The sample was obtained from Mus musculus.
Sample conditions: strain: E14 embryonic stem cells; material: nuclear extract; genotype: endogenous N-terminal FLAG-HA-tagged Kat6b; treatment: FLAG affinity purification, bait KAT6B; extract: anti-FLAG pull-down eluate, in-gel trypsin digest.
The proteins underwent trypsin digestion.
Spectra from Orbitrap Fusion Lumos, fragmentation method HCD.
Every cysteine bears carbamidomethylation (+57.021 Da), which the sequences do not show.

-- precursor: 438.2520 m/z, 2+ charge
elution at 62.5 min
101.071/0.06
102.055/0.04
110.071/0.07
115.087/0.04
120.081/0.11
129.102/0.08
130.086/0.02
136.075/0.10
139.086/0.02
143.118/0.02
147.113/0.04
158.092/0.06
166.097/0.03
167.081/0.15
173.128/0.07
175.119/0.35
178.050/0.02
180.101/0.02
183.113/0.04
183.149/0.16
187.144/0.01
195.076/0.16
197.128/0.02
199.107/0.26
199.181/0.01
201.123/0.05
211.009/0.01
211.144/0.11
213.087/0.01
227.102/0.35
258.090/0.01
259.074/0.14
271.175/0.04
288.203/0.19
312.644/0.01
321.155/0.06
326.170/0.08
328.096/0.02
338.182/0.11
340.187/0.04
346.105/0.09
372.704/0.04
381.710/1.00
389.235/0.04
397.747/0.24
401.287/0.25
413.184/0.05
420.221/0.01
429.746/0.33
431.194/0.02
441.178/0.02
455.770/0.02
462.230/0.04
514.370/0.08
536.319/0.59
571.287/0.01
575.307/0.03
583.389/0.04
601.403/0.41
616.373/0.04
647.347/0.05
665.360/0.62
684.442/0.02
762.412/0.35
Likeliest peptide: LPEVVYR (confidence 95%)
Modifications: none | Molecular formula: C41H66N10O11 | Calculated mass: 874.4913 Da | Precursor mass error: -2.1 ppm | Cleavages seen: 5 of 6 | From protein: Peregrin (Brpf1, B2RRD7) | Residues: 175-181 | Observed mass: 874.489 Da
Annotated peaks: {"Imm-E": 102.055, "Imm-Y": 136.075, "y1-NH3": 158.092, "y1": 175.119, "a2": 183.149, "int. PE-CO": 199.107, "b2": 211.144, "int. PE": 227.102, "y2-NH3": 321.155, "int. PEV": 326.170, "y2": 338.182, "b3": 340.187, "y6-H2O++": 372.704, "y6++": 381.710, "y3-NH3": 420.221, "y4": 536.319, "y5-H2O": 647.347, "y5": 665.360, "y6": 762.412}